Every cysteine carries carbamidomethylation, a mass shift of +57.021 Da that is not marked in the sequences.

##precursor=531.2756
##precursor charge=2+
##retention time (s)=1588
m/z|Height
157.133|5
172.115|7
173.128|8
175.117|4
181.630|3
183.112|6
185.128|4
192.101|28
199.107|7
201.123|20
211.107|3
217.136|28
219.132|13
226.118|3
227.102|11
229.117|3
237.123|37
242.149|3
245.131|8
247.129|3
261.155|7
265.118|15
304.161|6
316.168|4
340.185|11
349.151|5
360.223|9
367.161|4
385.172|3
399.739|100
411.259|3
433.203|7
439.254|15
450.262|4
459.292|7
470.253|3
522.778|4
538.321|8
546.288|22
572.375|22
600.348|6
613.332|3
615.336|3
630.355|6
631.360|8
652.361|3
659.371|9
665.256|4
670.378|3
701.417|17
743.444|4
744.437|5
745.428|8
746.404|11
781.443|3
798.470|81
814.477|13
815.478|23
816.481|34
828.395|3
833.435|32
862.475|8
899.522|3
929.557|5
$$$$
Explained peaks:
m/z 175.117: y1 +R
m/z 304.161: y2 +E
m/z 433.203: y3 +E
m/z 546.288: y4 +L
m/z 659.371: y5 +I
m/z 746.404: y6 +S
m/z 833.435: y7 +S
m/z 229.117: b2 +EV
m/z 211.107: b2-H2O
m/z 385.172: b4-H2O
m/z 201.123: a2
Leading candidate: EVSSILEER (almost certain)
Modifications: none; Formula: C44H76N12O18; Calculated mass: 1060.5401 Da; Mass error: -3.2 ppm; Share of listed intensity explained: 16%; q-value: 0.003; Species: Saccharomyces cerevisiae; Cleavage: one end was not made by the enzyme

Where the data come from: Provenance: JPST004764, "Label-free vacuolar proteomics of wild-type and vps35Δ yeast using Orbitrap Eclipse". organism=Saccharomyces cerevisiae. The sample: strain: BY4741; material: isolated vacuoles; genotype: vps35 deletion; time: stationary phase. enzyme=trypsin. The peptide ions were fragmented by HCD; the mass spectrometer was Orbitrap Eclipse.